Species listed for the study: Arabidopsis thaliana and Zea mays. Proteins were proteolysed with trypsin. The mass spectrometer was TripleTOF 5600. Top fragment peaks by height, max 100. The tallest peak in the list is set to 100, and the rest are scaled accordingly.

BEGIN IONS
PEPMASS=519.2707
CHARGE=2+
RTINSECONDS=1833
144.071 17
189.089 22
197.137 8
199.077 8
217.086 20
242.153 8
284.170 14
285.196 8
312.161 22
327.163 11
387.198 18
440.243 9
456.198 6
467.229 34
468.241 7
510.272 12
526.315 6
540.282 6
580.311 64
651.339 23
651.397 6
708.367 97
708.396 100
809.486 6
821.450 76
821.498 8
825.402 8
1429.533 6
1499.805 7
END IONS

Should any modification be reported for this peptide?
None to report.

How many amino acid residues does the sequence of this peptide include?
The peptide is 9 residues long.

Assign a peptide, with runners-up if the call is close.
DTLGAIYER - confident

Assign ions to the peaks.
708.367	y6
821.450	y7
580.311	y4
467.229	y3
651.339	y5
189.089	a2
312.161	b3-H2O
217.086	b2
387.198	b4
510.272	precursor-H2O^2
242.153	internal LGA
199.077	b2-H2O